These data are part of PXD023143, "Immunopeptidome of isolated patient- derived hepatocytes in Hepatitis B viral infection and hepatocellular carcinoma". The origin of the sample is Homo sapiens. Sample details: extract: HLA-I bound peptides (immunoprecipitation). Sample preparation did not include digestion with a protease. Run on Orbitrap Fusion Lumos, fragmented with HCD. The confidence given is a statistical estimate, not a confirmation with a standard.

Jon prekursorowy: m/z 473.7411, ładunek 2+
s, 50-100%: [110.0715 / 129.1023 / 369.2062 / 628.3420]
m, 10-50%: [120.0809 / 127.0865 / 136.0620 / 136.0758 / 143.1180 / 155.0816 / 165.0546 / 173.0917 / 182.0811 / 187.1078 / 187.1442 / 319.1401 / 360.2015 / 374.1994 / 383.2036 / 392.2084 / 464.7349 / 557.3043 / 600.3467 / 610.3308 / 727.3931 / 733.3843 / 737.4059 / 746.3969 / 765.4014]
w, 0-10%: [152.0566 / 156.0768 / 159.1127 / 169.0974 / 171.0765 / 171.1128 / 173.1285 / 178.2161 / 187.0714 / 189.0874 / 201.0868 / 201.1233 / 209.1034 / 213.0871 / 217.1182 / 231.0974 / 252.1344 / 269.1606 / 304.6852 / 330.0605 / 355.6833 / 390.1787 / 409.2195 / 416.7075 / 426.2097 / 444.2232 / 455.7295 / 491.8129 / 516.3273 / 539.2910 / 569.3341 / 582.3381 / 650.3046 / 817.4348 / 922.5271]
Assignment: EASRLAHY (confidence 0.99)
Formula: C41H63N13O13
Share of listed intensity explained: 53%
Cleavages seen: 6 of 7
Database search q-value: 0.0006
Neutral mass: 945.468 Da
Order not fixed by the main ion series: S3-R4
Marked peaks: 110.0715 -> imm H; 136.0758 -> imm Y; 173.0917 -> a2; 182.0811 -> y1; 201.0868 -> b2; 209.1034 -> int AH; 252.1344 -> y4^2; 319.1401 -> y2; 374.1994 -> b7-H2O^2; 383.2036 -> b7^2; 390.1787 -> y3; 409.2195 -> y7^2; 426.2097 -> b4-H2O; 444.2232 -> b4; 464.7349 -> parent-H2O^2; 539.2910 -> b5-H2O; 557.3043 -> b5; 600.3467 -> a6; 610.3308 -> b6-H2O; 628.3420 -> b6; 737.4059 -> a7; 746.3969 -> y6; 765.4014 -> b7; 817.4348 -> y7